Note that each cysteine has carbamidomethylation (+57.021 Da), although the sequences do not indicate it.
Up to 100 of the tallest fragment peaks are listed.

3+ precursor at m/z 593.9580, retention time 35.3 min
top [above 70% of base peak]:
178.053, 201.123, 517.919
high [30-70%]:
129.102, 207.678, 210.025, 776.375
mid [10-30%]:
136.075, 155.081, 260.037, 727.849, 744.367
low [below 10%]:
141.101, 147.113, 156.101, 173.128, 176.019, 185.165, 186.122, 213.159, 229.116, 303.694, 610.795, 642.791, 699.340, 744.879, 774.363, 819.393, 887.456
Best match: DIPGIM(ox)EGTTRPEYGK (0.90)
Precursor error: +0.7 ppm; Intensity explained: 53%; Bond coverage: 5 of 15; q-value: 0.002; Organism: Amycolatopsis mediterranei; Residues the ladder does not order: D1-I2, M6-G15
Interpreted peaks: {"147.113": "y_1", "642.791": "y_11(2+)", "699.340": "y_12(2+)", "727.849": "y_13(2+)", "776.375": "y_14(2+)", "517.919": "y_14(3+)", "229.116": "b_2", "129.102": "y_1-H2O", "186.122": "y_2-H2O", "610.795": "y_11-CH4SO(2+)", "201.123": "a_2", "136.075": "immonium Y"}

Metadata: The sample was prepared from Amycolatopsis mediterranei S699. The sample: material: cells. Enzyme used for proteolysis: trypsin. The data come from Q Exactive.